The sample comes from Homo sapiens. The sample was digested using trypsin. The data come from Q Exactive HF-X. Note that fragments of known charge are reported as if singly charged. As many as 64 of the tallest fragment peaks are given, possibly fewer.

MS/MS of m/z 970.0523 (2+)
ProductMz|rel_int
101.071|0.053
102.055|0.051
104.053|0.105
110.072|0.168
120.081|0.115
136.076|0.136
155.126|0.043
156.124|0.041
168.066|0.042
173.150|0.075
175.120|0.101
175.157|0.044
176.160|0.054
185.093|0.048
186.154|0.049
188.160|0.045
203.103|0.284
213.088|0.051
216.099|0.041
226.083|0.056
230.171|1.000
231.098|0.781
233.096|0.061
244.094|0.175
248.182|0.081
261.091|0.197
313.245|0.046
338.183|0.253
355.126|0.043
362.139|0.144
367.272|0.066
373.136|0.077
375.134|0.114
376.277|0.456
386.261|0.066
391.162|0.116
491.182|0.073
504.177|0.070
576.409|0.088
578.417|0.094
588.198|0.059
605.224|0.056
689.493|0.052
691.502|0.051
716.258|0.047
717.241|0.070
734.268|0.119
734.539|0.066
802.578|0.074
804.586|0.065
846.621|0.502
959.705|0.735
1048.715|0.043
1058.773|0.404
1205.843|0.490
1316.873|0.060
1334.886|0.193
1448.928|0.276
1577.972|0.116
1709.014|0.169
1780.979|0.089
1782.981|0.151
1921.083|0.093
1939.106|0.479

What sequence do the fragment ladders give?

For precursor m/z 970.0523 and charge 2+: neutral mass 1938.090 Da.

From a start of water plus a proton (19.018), the y ions read from the C-terminal end:
y1 376.277: +357.259 = K(+229.16)
y3 846.621: +470.344 = a gap that fits K(+229.16) + L/I (order open)
y4 959.705: +113.084 = L/I
y5 1058.773: +99.068 = V
y6 1205.843: +147.070 = F
y7 1334.886: +129.043 = E
y8 1448.928: +114.042 = N
y9 1577.972: +129.044 = E
y10 1709.014: +131.042 = M
From the final y ion to the whole peptide (MH+): 230.08 = a gap that fits E + T (order open)

b series from the N-terminal end, starting value H+ (1.007):
b2 231.098: +230.091 = a gap that fits E + T, or M + V (order open)
b3 362.139: +131.041 = M
b4 491.182: +129.043 = E
b5 605.224: +114.042 = N
b6 734.268: +129.044 = E

From these steps alone: [gap 230.091]MENEFVL[gap 470.344]K[TMT6plex]. Each L may be isoleucine.

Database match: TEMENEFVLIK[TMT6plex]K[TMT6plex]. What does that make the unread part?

The gap of 230.091 is TE, calculated 230.090.
The gap of 470.344 is IK[TMT6plex], calculated 470.342.
Calculated mass 1938.090 Da; observed 1938.090 Da.

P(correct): 0.99
Peaks accounted for:
ion	m/z
Imm-E	102.055
Imm-M	104.053
Imm-F	120.081
a(2)+	203.103
b(2)-H2O+	213.088
int. EN-CO	216.099
int. EN-H2O	226.083
tag ion	230.171
b(2)+	231.098
int. EM-CO	233.096
int. EN	244.094
int. EM	261.091
int. ENE-H2O	355.126
b(3)+	362.139
int. ENE	373.136
int. MEN	375.134
y(1)+	376.277
int. NEF	391.162
b(4)+	491.182
int. EMEN	504.177
b(5)-NH3+	588.198
b(5)+	605.224
b(6)-H2O+	716.258
b(6)-NH3+	717.241
b(6)+	734.268
y(3)+	846.621
y(4)+	959.705
y(5)+	1058.773
y(6)+	1205.843
y(7)-H2O+	1316.873
y(7)+	1334.886
y(8)+	1448.928
y(9)+	1577.972
y(10)+	1709.014
precursor+	1939.106